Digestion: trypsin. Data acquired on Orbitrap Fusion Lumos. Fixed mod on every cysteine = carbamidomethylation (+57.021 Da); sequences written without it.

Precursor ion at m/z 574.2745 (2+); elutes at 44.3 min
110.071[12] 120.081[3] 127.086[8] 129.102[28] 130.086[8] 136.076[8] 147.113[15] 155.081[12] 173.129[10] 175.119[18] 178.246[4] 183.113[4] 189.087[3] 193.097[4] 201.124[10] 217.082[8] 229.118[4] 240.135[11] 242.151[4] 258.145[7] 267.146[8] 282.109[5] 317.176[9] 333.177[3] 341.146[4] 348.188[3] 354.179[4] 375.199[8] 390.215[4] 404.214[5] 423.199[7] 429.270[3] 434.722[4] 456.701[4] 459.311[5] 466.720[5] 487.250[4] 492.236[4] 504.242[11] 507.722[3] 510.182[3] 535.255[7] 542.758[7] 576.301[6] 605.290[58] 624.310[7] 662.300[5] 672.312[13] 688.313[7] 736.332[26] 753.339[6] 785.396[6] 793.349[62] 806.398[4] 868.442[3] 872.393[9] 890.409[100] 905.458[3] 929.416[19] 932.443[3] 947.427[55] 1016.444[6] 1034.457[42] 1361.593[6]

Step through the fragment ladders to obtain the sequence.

Precursor m/z 574.2745, charge 2+, neutral mass 1146.534 Da.

y ions in order from the C-terminus, measured from water plus a proton (19.018):
y1 175.119: +156.101 = R
y3 375.199: +200.080 = a gap that fits A + E (order open)
y4 504.242: +129.043 = E
y5 605.290: +101.048 = T
y6 736.332: +131.042 = M
y7 793.349: +57.017 = G
y8 890.409: +97.060 = P
y9 947.427: +57.018 = G
y10 1034.457: +87.030 = S
Subtract the last y ion from the whole peptide (MH+): 113.08 = L/I

The b series goes from the N-terminus, and its starting value is a proton (1.007):
b2 201.124: +200.117 = a gap that fits L/I + S, or T + V (order open)
b3 258.145: +57.021 = G

Sequence with mass gaps: LSGPGMTE(200.080 Da)R. Leu and Ile weigh the same, so both are written L.

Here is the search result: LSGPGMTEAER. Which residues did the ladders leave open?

200.080 Da is AE, whose residues add up to 200.080.
The whole peptide comes to 1146.534 Da, against 1146.534 measured.

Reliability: 99%
Fragment annotation: 127.086 internal GP-CO, 155.081 internal GP, 173.129 a2+, 175.119 y1+, 183.113 b2-H2O+, 201.124 b2+, 240.135 b3-H2O+, 258.145 b3+, 375.199 y3+, 504.242 y4+, 605.290 y5+, 736.332 y6+, 793.349 y7+, 872.393 y8-H2O+, 890.409 y8+, 929.416 y9-H2O+, 947.427 y9+, 1016.444 y10-H2O+, 1034.457 y10+
Probably mixed in: TDM(ox)IHMAGEK, charge 2, m/z 574.76; its peaks: 147.113 y1+, 217.082 b2+, 333.177 y3+, 404.214 y4+, 535.255 y5+, 672.312 y6+, 785.396 y7+